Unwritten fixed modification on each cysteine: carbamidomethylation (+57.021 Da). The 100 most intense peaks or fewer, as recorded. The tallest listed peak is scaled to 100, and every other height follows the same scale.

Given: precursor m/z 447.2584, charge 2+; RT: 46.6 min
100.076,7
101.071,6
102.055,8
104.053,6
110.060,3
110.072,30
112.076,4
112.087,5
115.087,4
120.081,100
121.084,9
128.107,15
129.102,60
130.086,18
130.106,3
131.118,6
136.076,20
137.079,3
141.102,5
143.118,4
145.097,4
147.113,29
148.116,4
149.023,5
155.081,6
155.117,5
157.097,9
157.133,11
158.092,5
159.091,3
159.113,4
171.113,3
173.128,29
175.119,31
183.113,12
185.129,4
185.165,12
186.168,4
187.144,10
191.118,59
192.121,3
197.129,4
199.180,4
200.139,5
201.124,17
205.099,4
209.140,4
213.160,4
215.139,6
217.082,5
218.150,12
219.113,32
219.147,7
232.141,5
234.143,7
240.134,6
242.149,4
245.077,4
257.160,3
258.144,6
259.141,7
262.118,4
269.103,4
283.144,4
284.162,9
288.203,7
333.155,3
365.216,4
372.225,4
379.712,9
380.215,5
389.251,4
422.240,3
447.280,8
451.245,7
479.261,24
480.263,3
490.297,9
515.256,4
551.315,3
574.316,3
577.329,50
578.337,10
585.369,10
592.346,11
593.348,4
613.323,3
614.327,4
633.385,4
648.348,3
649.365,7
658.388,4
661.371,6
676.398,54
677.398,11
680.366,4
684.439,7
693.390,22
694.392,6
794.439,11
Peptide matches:
1. VTTLGGFAK: 99%
Modifications: none; Molecular formula: C41H68N10O12; Error: +0.5 ppm; Intensity explained: 38%; Bonds covered: 8 of 8; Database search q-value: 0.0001; Species: Homo sapiens
Marked peaks: 147.113 (y1), 218.150 (y2), 365.216 (y3), 422.240 (y4), 479.261 (y5), 240.134 (y5++), 592.346 (y6), 693.390 (y7), 794.439 (y8), 201.124 (b2), 129.102 (y1-H2O), 130.086 (y1-NH3), 200.139 (y2-H2O), 183.113 (b2-H2O), 284.162 (b3-H2O), 173.128 (a2), 262.118 (int GGF), 333.155 (int GGFA), 120.081 (imm. F), 121.084 (imm. F 13C), 130.106 (y1-H2O 13C), 148.116 (y1 13C), 480.263 (y5 13C), 593.348 (y6 13C), 694.392 (y7 13C)

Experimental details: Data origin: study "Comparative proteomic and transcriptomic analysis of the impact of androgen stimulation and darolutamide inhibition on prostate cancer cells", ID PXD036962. The biological source of the sample is Homo sapiens. Sample details: strain: VCaP; material: prostate cancer cell line. Enzyme used for proteolysis: trypsin. Spectra were recorded on Q Exactive Plus using HCD fragmentation.